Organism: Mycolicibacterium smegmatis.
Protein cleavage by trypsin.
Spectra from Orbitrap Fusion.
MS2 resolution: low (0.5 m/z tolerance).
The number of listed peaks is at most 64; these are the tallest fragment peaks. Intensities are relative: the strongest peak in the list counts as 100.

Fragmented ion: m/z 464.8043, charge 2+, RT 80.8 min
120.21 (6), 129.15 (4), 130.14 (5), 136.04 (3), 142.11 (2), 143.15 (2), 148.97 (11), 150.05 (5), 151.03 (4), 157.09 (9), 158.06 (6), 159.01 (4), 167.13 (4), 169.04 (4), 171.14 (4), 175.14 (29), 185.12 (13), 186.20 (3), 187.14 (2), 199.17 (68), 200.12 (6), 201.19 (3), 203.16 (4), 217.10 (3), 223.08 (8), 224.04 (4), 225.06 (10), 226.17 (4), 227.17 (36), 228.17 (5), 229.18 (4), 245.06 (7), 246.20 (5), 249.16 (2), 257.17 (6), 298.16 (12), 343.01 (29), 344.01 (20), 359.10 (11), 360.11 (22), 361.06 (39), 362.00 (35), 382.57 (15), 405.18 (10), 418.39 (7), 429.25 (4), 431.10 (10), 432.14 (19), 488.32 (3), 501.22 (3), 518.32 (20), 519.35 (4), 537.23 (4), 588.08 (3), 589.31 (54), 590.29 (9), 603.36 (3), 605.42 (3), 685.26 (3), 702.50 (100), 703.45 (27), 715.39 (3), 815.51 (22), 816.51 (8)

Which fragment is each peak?
175.14 y1+ +R, 405.18 y3+ +MV, 518.32 y4+ +L, 589.31 y5+ +A, 702.50 y6+ +L, 815.51 y7+ +L, 227.17 b2+ +IL, 157.09 y1-H2O+, 257.17 y2-NH3+, 199.17 a2+, 519.35 y4+ 13C, 590.29 y5+ 13C, 703.45 y6+ 13C, 816.51 y7+ 13C

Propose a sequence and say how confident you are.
{"ILLALMVR": "confident"}

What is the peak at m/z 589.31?
What appears at m/z 589.31 is y5+, namely the last 5 residues (ALMVR), charge 1+.

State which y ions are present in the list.
y1, y3, y4, y5, y6 and y7.